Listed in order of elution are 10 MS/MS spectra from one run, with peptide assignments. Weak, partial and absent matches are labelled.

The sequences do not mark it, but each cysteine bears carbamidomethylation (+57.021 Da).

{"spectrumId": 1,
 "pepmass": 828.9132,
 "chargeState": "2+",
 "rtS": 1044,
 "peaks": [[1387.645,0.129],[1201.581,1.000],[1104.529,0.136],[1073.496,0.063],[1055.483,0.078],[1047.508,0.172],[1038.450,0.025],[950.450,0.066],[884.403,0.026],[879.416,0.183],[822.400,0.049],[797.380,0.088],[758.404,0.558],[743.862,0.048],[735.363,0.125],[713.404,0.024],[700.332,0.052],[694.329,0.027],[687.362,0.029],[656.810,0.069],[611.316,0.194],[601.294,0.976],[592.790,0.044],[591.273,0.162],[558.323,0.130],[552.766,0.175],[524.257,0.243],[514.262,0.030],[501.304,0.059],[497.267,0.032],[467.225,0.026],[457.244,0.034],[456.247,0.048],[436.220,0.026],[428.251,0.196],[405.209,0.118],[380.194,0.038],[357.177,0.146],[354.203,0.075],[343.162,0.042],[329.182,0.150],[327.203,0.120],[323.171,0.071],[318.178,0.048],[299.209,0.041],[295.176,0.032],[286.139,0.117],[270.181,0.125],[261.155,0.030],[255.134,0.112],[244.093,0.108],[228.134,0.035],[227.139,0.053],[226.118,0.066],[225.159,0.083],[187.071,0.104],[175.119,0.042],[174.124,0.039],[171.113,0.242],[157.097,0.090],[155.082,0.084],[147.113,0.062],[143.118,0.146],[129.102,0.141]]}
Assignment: unassigned

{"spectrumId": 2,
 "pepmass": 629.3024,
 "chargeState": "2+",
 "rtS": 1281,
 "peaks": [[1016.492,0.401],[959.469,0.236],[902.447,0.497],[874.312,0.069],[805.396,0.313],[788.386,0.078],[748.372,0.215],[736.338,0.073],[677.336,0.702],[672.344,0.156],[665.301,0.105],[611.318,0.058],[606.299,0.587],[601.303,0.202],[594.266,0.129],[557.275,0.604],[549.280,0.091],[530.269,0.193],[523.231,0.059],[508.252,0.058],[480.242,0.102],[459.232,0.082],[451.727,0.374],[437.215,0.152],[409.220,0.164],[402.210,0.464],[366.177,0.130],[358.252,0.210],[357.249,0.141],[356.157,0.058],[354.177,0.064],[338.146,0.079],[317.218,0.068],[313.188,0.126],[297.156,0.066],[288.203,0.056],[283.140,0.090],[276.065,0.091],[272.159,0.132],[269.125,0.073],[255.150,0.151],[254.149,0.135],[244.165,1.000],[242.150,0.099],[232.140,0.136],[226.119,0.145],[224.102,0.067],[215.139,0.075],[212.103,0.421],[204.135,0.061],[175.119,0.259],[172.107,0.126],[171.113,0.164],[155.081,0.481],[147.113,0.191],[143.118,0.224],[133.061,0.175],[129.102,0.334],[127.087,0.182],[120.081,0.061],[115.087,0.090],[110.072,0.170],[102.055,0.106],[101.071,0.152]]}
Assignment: GSPGGPGAAGFP[Oxidation]GGR (0.70) / anything else (0.30)
Marked peaks:
| m/z | ion |
|---|---|
| 175.12 | y1 |
| 232.14 | y2 |
| 402.21 | y4 |
| 549.28 | y5 |
| 606.30 | y6 |
| 677.34 | y7 |
| 748.37 | y8 |
| 805.40 | y9 |
| 902.45 | y10 |
| 451.73 | y10²⁺ |
| 959.47 | y11 |
| 480.24 | y11²⁺ |
| 1016.49 | y12 |
| 557.28 | y13²⁺ |
| 356.16 | b5 |
| 366.18 | y8-NH3²⁺ |
| 224.10 | b3-H2O |
| 338.15 | b5-H2O |
| 127.09 | internal-PG-CO |
| 155.08 | internal-PG |
| 212.10 | internal-PGG |
| 226.12 | internal-PGA |
| 269.13 | internal-GGPG |
| 283.14 | internal-GPGA |
| 297.16 | internal-PGAA |
| 354.18 | internal-PGAAG |
| 437.22 | internal-PGGPGA |
| 120.08 | imm F |

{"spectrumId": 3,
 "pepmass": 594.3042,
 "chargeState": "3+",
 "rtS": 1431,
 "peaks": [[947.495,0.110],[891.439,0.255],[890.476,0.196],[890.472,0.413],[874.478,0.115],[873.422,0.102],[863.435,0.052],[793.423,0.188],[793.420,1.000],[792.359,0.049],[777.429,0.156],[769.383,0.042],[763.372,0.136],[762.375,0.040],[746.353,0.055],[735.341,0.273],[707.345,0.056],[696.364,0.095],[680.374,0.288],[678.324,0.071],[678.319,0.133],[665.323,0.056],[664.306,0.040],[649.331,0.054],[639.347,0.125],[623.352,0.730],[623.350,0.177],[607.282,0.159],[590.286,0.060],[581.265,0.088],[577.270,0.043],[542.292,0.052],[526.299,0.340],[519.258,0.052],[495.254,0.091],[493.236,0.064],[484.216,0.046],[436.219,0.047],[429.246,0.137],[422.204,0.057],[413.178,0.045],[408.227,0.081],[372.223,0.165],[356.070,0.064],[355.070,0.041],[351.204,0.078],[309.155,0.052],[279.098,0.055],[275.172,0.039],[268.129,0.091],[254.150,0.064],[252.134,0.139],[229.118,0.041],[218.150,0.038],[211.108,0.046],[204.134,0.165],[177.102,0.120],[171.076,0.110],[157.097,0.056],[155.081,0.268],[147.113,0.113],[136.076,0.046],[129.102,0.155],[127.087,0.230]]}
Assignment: VGPPGPSGNAGPP[Oxidation]GPPGPAGK (0.65) / VGPPGPSGNAGPPGPP[Oxidation]GPAGK (0.10) / anything else (0.25)
Marked peaks (best match):
| m/z | ion |
|---|---|
| 147.11 | y1 |
| 204.13 | y2 |
| 275.17 | y3 |
| 372.22 | y4 |
| 429.25 | y5 |
| 526.30 | y6 |
| 623.35 | y7 |
| 680.37 | y8 |
| 793.42 | y9 |
| 890.47 | y10 |
| 947.50 | y11 |
| 157.10 | b2 |
| 254.15 | b3 |
| 351.20 | b4 |
| 408.23 | b5 |
| 649.33 | b8 |
| 763.37 | b9 |
| 891.44 | b11 |
| 707.35 | y17-NH3²⁺ |
| 746.35 | b9-NH3 |
| 873.42 | b11-H2O |
| 129.10 | a2 |
| 863.44 | a11 |
| 127.09 | internal-GP-CO |
| 155.08 | internal-GP |
| 171.08 | internal-P[Oxidation]G |
| 211.11 | internal-PP[Oxidation] |
| 252.13 | internal-GPP |
| 268.13 | internal-GPP[Oxidation] |
| 309.16 | internal-GPPG |
| 422.20 | internal-P[Oxidation]GPPG |
| 436.22 | internal-PPGPS |
| 484.22 | internal-PSGNAG |
| 519.26 | internal-PP[Oxidation]GPPG |

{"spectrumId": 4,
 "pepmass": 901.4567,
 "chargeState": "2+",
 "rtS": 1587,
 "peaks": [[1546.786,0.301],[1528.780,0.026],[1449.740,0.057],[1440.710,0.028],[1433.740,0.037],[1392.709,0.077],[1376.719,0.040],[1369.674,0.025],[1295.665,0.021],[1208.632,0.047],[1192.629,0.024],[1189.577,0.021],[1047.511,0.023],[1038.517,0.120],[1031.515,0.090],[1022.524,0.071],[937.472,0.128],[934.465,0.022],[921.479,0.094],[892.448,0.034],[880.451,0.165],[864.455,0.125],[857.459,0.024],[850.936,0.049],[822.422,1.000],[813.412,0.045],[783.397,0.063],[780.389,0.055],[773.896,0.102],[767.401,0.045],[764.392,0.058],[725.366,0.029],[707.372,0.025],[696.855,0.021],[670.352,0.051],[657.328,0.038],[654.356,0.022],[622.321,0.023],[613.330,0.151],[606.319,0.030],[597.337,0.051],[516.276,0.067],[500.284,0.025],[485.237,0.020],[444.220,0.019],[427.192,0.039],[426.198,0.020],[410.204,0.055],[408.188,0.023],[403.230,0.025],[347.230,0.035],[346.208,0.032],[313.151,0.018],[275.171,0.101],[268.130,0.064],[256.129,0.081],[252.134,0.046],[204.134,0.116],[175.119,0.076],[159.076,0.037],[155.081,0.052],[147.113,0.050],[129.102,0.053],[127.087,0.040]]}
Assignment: TGPPGPSGITGPP[Oxidation]GPP[Oxidation]GAAGK (0.65) / anything else (0.35)
Marked peaks:
| m/z | ion |
|---|---|
| 147.11 | y1 |
| 204.13 | y2 |
| 275.17 | y3 |
| 346.21 | y4 |
| 403.23 | y5 |
| 516.28 | y6 |
| 613.33 | y7 |
| 670.35 | y8 |
| 783.40 | y9 |
| 880.45 | y10 |
| 937.47 | y11 |
| 1038.52 | y12 |
| 1208.63 | y14 |
| 1295.67 | y15 |
| 1392.71 | y16 |
| 696.86 | y16²⁺ |
| 1449.74 | y17 |
| 725.37 | y17²⁺ |
| 1546.79 | y18 |
| 773.90 | y18²⁺ |
| 822.42 | y19²⁺ |
| 850.94 | y20²⁺ |
| 159.08 | b2 |
| 256.13 | b3 |
| 410.20 | b5 |
| 764.39 | b9 |
| 1189.58 | b14 |
| 129.10 | y1-H2O |
| 1528.78 | y18-H2O |
| 813.41 | y19-H2O²⁺ |
| 892.45 | prec-H2O²⁺ |
| 127.09 | internal-GP-CO |
| 155.08 | internal-GP |
| 252.13 | internal-GPP |
| 268.13 | internal-GPP[Oxidation] |
| 313.15 | internal-P[Oxidation]GAA |

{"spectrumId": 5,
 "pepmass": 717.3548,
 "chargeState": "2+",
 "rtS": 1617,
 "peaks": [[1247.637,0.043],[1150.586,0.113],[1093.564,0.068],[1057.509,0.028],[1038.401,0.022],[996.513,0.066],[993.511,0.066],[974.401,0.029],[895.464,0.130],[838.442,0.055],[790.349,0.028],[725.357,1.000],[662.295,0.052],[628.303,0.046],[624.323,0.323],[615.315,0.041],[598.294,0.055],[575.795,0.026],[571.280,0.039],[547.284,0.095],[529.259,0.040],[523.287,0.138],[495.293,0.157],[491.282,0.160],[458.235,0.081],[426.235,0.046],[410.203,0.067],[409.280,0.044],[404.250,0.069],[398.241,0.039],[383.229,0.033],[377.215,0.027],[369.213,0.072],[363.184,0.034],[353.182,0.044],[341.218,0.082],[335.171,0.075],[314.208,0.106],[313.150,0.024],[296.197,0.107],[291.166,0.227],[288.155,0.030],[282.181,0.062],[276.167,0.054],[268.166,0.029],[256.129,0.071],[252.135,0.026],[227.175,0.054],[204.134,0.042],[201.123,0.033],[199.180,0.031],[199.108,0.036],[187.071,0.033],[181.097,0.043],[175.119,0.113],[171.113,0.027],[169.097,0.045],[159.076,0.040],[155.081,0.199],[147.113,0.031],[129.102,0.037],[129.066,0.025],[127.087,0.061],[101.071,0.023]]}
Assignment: GEPGPTGLPGP[Oxidation]PGER (0.45) / GEPGPTGLPGPP[Oxidation]GER (0.25) / anything else (0.30)
Marked peaks (best match):
| m/z | ion |
|---|---|
| 175.12 | y1 |
| 458.24 | y4 |
| 571.28 | y5 |
| 628.30 | y6 |
| 725.36 | y7 |
| 363.18 | y7²⁺ |
| 838.44 | y8 |
| 895.46 | y9 |
| 996.51 | y10 |
| 1093.56 | y11 |
| 547.28 | y11²⁺ |
| 1150.59 | y12 |
| 575.80 | y12²⁺ |
| 1247.64 | y13 |
| 624.32 | y13²⁺ |
| 187.07 | b2 |
| 615.32 | y13-H2O²⁺ |
| 159.08 | a2 |
| 256.13 | a3 |
| 127.09 | internal-PG-CO |
| 155.08 | internal-PG |
| 171.11 | internal-GL |
| 181.10 | internal-PT-H2O |
| 199.11 | internal-PT |
| 252.14 | internal-PGP |
| 268.17 | internal-GLP |
| 313.15 | internal-GPTG |
| 353.18 | internal-PGPT |
| 369.21 | internal-PTGL |
| 410.20 | internal-PGPTG |
| 523.29 | internal-PGPTGL |

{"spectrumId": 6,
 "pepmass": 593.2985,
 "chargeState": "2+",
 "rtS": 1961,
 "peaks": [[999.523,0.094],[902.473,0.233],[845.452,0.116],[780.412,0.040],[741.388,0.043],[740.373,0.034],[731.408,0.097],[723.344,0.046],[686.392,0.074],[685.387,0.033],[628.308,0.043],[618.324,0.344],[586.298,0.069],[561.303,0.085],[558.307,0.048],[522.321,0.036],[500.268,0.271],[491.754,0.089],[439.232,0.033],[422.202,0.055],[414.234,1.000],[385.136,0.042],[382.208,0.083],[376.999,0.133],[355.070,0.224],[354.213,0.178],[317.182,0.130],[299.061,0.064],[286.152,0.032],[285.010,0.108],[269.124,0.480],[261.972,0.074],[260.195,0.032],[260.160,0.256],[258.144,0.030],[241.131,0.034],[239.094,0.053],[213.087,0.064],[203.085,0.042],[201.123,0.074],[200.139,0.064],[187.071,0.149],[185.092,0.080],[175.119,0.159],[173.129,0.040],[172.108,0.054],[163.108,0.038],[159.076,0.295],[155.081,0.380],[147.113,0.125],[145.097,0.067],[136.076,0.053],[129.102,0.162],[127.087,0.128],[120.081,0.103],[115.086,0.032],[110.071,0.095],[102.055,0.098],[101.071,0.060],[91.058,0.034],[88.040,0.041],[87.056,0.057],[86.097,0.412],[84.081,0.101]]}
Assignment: GEPGNIGFPGP[Oxidation]K (0.75) / anything else (0.25)
Marked peaks:
| m/z | ion |
|---|---|
| 147.11 | y1 |
| 260.16 | y2 |
| 317.18 | y3 |
| 414.23 | y4 |
| 561.30 | y5 |
| 618.32 | y6 |
| 731.41 | y7 |
| 845.45 | y8 |
| 902.47 | y9 |
| 999.52 | y10 |
| 500.27 | y10²⁺ |
| 187.07 | b2 |
| 129.10 | y1-H2O |
| 491.75 | y10-NH3²⁺ |
| 159.08 | a2 |
| 127.09 | internal-PG-CO |
| 155.08 | internal-PG |
| 269.12 | internal-PGN |
| 382.21 | internal-PGNI |
| 439.23 | internal-PGNIG |
| 586.30 | internal-PGNIGF |
| 84.08 | imm K-NH3 |
| 86.10 | imm L/I |
| 87.06 | imm N |
| 102.06 | imm E |
| 120.08 | imm F |

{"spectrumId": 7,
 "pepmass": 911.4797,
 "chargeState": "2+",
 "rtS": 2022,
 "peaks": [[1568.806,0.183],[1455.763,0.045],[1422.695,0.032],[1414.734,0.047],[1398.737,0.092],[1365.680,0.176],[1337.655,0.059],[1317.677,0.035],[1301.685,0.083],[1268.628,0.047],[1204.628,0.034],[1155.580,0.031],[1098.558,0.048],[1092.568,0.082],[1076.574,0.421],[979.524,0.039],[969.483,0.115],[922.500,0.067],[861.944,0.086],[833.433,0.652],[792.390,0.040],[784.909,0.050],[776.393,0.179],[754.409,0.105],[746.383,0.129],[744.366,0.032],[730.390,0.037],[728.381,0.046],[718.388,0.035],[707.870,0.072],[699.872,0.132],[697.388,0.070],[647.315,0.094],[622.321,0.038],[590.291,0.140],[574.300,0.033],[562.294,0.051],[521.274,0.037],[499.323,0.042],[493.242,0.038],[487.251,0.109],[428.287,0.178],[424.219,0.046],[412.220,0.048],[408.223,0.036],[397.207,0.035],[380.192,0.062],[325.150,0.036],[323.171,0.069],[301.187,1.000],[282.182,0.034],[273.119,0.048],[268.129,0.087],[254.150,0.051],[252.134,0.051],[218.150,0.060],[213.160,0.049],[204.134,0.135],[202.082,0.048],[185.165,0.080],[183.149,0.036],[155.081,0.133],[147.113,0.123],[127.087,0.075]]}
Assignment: VGPP[Oxidation]GPPGAPGPAGPLGEPGK (0.75) / anything else (0.25)
Marked peaks:
| m/z | ion |
|---|---|
| 147.11 | y1 |
| 204.13 | y2 |
| 301.19 | y3 |
| 487.25 | y5 |
| 697.39 | y7 |
| 754.41 | y8 |
| 922.50 | y10 |
| 979.52 | y11 |
| 1076.57 | y12 |
| 1204.63 | y14 |
| 1301.69 | y15 |
| 1398.74 | y16 |
| 699.87 | y16²⁺ |
| 1455.76 | y17 |
| 728.38 | y17²⁺ |
| 1568.81 | y18 |
| 784.91 | y18²⁺ |
| 833.43 | y19²⁺ |
| 861.94 | y20²⁺ |
| 254.15 | b3 |
| 424.22 | b5 |
| 521.27 | b6 |
| 746.38 | b9 |
| 412.22 | y4-H2O |
| 776.39 | y18-NH3²⁺ |
| 718.39 | a9 |
| 127.09 | internal-GP-CO |
| 155.08 | internal-GP |
| 252.13 | internal-GPP |
| 268.13 | internal-GPP[Oxidation] |
| 323.17 | internal-PPGA |
| 325.15 | internal-GPP[Oxidation]G |
| 380.19 | internal-PGAPG |
| 397.21 | internal-PLGE |
| 493.24 | internal-P[Oxidation]GPPGA |

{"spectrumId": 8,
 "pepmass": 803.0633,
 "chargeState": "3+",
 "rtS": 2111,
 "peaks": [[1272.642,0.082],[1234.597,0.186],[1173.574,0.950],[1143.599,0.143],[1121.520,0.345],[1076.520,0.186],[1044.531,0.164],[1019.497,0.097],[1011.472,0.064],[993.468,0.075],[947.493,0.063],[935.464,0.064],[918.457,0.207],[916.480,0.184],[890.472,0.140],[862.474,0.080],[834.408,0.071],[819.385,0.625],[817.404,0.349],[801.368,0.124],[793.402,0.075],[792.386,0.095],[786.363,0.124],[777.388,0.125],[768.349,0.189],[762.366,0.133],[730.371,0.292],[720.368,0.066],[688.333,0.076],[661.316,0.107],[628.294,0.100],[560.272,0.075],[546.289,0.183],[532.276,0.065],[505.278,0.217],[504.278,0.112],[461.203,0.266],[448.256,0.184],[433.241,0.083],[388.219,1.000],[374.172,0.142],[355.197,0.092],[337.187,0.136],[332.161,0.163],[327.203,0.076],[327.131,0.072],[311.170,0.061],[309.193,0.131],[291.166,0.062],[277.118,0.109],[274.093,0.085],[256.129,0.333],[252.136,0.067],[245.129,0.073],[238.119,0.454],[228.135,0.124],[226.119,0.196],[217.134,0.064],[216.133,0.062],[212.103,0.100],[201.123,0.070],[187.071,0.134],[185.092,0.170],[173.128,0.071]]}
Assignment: GETGPPGPVGSQGLPGTVGTDGTP[Oxidation]GAK (0.25) / anything else (0.75)
Marked peaks:
| m/z | ion |
|---|---|
| 388.22 | y4 |
| 546.29 | y6 |
| 661.32 | y7 |
| 762.37 | y8 |
| 819.39 | y9 |
| 918.46 | y10 |
| 1019.50 | y11 |
| 1076.52 | y12 |
| 1173.57 | y13 |
| 187.07 | b2 |
| 792.39 | b9 |
| 1121.52 | b13 |
| 1234.60 | b14 |
| 201.12 | y2-NH3 |
| 801.37 | y9-H2O |
| 327.13 | b4-H2O |
| 238.12 | internal-TGP-H2O |
| 252.14 | internal-GPP |
| 256.13 | internal-TGP |
| 311.17 | internal-GPVG |
| 355.20 | internal-PGTV |
| 448.26 | internal-PPGPV |
| 505.28 | internal-PPGPVG |

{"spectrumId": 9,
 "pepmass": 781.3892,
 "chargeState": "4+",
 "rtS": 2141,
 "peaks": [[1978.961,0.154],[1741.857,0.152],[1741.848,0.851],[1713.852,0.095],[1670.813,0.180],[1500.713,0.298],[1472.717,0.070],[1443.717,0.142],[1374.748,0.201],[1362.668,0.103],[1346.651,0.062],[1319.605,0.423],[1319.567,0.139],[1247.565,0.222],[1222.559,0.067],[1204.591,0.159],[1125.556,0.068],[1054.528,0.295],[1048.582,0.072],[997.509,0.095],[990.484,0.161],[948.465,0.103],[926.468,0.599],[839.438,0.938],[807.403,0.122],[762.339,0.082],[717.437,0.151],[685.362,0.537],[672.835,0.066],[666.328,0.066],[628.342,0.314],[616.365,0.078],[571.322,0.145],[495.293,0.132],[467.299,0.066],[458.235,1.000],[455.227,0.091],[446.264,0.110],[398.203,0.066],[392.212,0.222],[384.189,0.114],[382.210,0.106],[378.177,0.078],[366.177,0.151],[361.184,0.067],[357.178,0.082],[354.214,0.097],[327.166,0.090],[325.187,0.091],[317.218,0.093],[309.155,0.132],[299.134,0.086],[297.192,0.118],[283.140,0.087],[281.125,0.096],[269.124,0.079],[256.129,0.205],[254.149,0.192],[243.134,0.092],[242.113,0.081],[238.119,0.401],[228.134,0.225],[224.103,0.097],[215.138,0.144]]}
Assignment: GPSGPPGPDGNKGEPGVLGAPGTAGASGPGGLPGER with an M+1 precursor (0.99)
Marked peaks:
| m/z | ion |
|---|---|
| 361.18 | y3 |
| 458.24 | y4 |
| 571.32 | y5 |
| 628.34 | y6 |
| 685.36 | y7 |
| 839.44 | y9 |
| 926.47 | y10 |
| 997.51 | y11 |
| 1054.53 | y12 |
| 1125.56 | y13 |
| 242.11 | b3 |
| 299.13 | b4 |
| 762.34 | b9 |
| 1247.57 | b14 |
| 1500.71 | b17 |
| 807.40 | b18²⁺ |
| 1670.81 | b19 |
| 1741.85 | b20 |
| 948.47 | b22²⁺ |
| 455.23 | y10-NH3²⁺ |
| 1362.67 | y16-H2O |
| 224.10 | b3-H2O |
| 281.13 | b4-H2O |
| 378.18 | b5-H2O |
| 1978.96 | b23-H2O |
| 990.48 | b23-NH3²⁺ |
| 1472.72 | a17 |
| 1713.85 | a20 |
| 228.13 | internal-GGL |
| 238.12 | internal-PGT-H2O |
| 254.15 | internal-PGV |
| 256.13 | internal-PGT |
| 269.12 | internal-GPGG |
| 283.14 | internal-GAPG |
| 309.16 | internal-GPPG |
| 325.19 | internal-PGGL |
| 327.17 | internal-APGT |
| 384.19 | internal-PGTAG |
| 495.29 | internal-PGVLGA |

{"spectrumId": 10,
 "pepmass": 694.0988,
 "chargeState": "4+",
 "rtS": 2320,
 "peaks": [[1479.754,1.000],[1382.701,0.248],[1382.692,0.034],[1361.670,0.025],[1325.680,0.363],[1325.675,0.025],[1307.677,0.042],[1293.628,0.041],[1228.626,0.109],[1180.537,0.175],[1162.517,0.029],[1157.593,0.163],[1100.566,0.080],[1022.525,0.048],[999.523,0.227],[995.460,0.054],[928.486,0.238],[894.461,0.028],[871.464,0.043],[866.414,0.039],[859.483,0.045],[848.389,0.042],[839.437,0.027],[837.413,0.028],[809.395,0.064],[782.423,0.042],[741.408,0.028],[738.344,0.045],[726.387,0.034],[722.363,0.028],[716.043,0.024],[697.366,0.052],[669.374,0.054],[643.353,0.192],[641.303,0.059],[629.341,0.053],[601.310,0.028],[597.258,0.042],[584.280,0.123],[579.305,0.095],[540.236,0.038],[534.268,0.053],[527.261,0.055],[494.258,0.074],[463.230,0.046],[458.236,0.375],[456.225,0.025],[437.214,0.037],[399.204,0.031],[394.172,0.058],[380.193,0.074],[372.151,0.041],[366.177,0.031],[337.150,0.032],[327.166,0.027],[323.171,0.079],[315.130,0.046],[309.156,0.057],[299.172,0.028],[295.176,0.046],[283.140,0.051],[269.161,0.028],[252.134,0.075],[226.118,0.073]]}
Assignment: GEQGPAGPPGFQGLPGPAGTAGEVGKPGER with an M+1 precursor (0.99)
Marked peaks:
| m/z | ion |
|---|---|
| 458.24 | y4 |
| 643.35 | y6 |
| 871.46 | y8 |
| 928.49 | y9 |
| 999.52 | y10 |
| 1100.57 | y11 |
| 1157.59 | y12 |
| 579.31 | y12²⁺ |
| 1228.63 | y13 |
| 1325.68 | y14 |
| 1382.70 | y15 |
| 1479.75 | y16 |
| 315.13 | b3 |
| 372.15 | b4 |
| 540.24 | b6 |
| 597.26 | b7 |
| 848.39 | b10 |
| 995.46 | b11 |
| 1180.54 | b13 |
| 1293.63 | b14 |
| 1307.68 | y14-H2O |
| 226.12 | internal-GPA |
| 252.13 | internal-GPP |
| 283.14 | internal-QGP |
| 299.17 | internal-QGL |
| 309.16 | internal-GPPG |
| 323.17 | internal-PAGP |
| 327.17 | internal-PAGT |
| 380.19 | internal-PGPAG |
| 399.20 | internal-PPGF |
| 527.26 | internal-PPGFQ |
| 584.28 | internal-PPGFQG |

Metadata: The sample was sourced from Canis lupus familiaris. Sample conditions: strain: adipose-derived mesenchymal stem cells; material: secretome (conditioned culture medium); health: healthy donor; medium: serum-free DMEM low glucose, 48 h; extract: TCA/deoxycholate protein precipitation, trypsin digest. Enzymatic digestion was performed using trypsin. The instrument in this experiment was Q Exactive Plus.